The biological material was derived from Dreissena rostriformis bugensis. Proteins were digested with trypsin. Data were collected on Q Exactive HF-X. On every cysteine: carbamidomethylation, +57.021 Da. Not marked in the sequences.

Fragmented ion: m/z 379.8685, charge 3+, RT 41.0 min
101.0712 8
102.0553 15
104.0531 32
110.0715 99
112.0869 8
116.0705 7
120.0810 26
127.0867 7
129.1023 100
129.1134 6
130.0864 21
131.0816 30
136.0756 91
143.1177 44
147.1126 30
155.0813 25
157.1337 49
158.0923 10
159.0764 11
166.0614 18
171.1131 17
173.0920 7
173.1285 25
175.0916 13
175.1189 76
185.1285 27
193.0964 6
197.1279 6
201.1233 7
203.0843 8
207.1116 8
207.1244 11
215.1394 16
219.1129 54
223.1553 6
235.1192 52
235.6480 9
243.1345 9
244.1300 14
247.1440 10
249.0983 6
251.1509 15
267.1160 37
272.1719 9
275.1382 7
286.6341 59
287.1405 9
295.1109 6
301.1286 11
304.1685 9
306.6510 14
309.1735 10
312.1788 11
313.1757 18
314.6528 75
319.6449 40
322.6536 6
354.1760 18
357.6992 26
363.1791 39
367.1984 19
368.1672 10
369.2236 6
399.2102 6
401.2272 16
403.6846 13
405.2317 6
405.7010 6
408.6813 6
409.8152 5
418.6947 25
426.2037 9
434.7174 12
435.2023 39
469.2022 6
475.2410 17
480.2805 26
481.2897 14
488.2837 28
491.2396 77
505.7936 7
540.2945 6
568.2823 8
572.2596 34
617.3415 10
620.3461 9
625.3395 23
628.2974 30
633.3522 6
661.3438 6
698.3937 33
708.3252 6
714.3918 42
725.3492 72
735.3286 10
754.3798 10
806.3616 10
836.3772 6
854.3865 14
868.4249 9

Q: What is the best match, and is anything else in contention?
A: VAIEPHGVCR
Probability correct: 0.90
Alternatives: none found

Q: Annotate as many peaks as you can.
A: 110.07: immonium H; 491.24: y4; 175.12: y1; 314.65: y5 2+; 725.35: y6; 143.12: a2; 363.18: y6 2+; 628.30: y5; 418.69: y7-H2O 2+; 171.11: b2; 475.24: y8-H2O 2+; 102.06: immonium E; 854.39: y7; 158.09: y1-NH3; 112.09: immonium R-NH3; 836.38: y7-H2O; 129.11: immonium R; 708.33: y6-NH3
Probable co-eluting peptide: EAMAYHMER (3+, m/z 379.83): 435.20: y3; 572.26: y4; 735.33: y5; 806.36: y6